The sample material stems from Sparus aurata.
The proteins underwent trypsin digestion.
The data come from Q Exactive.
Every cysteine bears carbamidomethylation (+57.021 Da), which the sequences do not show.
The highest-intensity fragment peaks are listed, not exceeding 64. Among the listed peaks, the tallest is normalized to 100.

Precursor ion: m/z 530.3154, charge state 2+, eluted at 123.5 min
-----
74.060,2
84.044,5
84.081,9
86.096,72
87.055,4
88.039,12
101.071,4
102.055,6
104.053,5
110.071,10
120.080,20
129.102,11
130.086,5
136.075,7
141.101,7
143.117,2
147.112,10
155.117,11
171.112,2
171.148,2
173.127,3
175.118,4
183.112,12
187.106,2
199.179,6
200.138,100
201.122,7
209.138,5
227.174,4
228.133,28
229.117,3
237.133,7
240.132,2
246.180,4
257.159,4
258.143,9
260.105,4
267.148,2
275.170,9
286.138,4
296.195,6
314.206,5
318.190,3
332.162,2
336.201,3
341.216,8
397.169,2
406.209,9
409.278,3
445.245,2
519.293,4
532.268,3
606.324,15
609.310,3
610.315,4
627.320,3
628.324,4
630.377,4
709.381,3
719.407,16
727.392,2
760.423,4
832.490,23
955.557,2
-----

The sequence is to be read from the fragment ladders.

Precursor m/z 530.3154, charge 2+, neutral mass 1058.616 Da.

Stepping through the y ions from the C-terminus, beginning from water plus a proton (19.018):
y1 147.112: +128.094 = K
y2 275.170: +128.058 = Q
y3 406.209: +131.039 = M
y4 519.293: +113.084 = L/I
y5 606.324: +87.031 = S
y6 719.407: +113.083 = L/I
y7 832.490: +113.083 = L/I
What is left from the last y ion to MH+: 227.13 = a gap that may be A + R, or L/I + N, or Q + V (this step gives no order)

b ladder as read from the N-terminus, with a proton (1.007) as the base:
b2 228.133: +227.126 = a gap that may be A + R, or L/I + N, or Q + V (this step gives no order)
b3 341.216: +113.083 = L/I

From these steps alone: (227.126 Da)LLSLMQK. Mass does not tell L from I, so L stands for either.

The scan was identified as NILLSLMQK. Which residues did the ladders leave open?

- NI: calculated 227.127, observed 227.126
Whole peptide: calculated 1058.616 Da, measured 1058.616.

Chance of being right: 99%
Assigned peaks:
- 84.04: imm Q-NH3
- 84.08: imm K-NH3
- 86.10: imm L/I
- 87.06: a1
- 101.07: imm Q
- 104.05: imm M
- 129.10: y1-H2O
- 130.09: y1-NH3
- 147.11: y1
- 173.13: int. LS-CO
- 183.11: int. LS-H2O
- 199.18: int. IL-CO
- 200.14: a2
- 201.12: int. LS
- 227.17: int. IL
- 228.13: b2
- 257.16: y2-H2O
- 258.14: y2-NH3
- 260.11: int. MQ
- 275.17: y2
- 296.20: int. LLS-H2O
- 314.21: int. LLS
- 332.16: int. SLM
- 341.22: b3
- 406.21: y3
- 445.25: int. LSLM
- 519.29: y4
- 606.32: y5
- 719.41: y6
- 832.49: y7